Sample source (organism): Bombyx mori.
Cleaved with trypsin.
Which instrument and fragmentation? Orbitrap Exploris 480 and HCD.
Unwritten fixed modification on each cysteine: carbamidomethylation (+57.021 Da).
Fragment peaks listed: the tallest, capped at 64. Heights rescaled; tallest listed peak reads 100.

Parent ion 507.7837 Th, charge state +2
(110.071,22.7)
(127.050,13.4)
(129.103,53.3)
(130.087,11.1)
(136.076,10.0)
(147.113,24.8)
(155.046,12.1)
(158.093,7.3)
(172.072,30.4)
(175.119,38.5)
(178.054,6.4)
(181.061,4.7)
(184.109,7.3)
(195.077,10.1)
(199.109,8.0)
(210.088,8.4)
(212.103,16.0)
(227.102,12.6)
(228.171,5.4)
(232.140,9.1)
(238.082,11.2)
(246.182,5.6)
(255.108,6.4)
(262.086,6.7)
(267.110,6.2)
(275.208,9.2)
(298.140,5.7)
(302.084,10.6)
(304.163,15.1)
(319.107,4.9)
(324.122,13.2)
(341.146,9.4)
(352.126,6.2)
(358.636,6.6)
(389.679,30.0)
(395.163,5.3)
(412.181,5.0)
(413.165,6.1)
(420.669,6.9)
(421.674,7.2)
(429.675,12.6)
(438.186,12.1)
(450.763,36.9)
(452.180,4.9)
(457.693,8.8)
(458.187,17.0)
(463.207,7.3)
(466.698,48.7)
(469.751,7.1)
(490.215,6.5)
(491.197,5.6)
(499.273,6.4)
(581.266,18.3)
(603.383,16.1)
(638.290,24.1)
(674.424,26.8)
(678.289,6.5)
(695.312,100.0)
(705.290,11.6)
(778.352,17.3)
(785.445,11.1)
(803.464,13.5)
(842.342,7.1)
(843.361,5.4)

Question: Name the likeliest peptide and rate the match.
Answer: NPEAGATVKK - high

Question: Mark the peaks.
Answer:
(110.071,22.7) unassigned
(127.050,13.4) unassigned
(129.103,53.3) y1-18
(130.087,11.1) y1-17
(136.076,10.0) unassigned
(147.113,24.8) y1
(155.046,12.1) unassigned
(158.093,7.3) unassigned
(172.072,30.4) unassigned
(175.119,38.5) unassigned
(178.054,6.4) unassigned
(181.061,4.7) unassigned
(184.109,7.3) a2
(195.077,10.1) b2-17
(199.109,8.0) unassigned
(210.088,8.4) unassigned
(212.103,16.0) b2
(227.102,12.6) unassigned
(228.171,5.4) unassigned
(232.140,9.1) unassigned
(238.082,11.2) unassigned
(246.182,5.6) unassigned
(255.108,6.4) unassigned
(262.086,6.7) unassigned
(267.110,6.2) unassigned
(275.208,9.2) y2
(298.140,5.7) internal PEA
(302.084,10.6) unassigned
(304.163,15.1) unassigned
(319.107,4.9) unassigned
(324.122,13.2) b3-17
(341.146,9.4) b3
(352.126,6.2) unassigned
(358.636,6.6) unassigned
(389.679,30.0) unassigned
(395.163,5.3) unassigned
(412.181,5.0) b4
(413.165,6.1) unassigned
(420.669,6.9) unassigned
(421.674,7.2) unassigned
(429.675,12.6) unassigned
(438.186,12.1) unassigned
(450.763,36.9) y9^2
(452.180,4.9) b5-17
(457.693,8.8) unassigned
(458.187,17.0) unassigned
(463.207,7.3) unassigned
(466.698,48.7) unassigned
(469.751,7.1) unassigned
(490.215,6.5) unassigned
(491.197,5.6) unassigned
(499.273,6.4) parent-17^2
(581.266,18.3) unassigned
(603.383,16.1) y6
(638.290,24.1) unassigned
(674.424,26.8) y7
(678.289,6.5) unassigned
(695.312,100.0) unassigned
(705.290,11.6) unassigned
(778.352,17.3) unassigned
(785.445,11.1) unassigned
(803.464,13.5) y8
(842.342,7.1) unassigned
(843.361,5.4) unassigned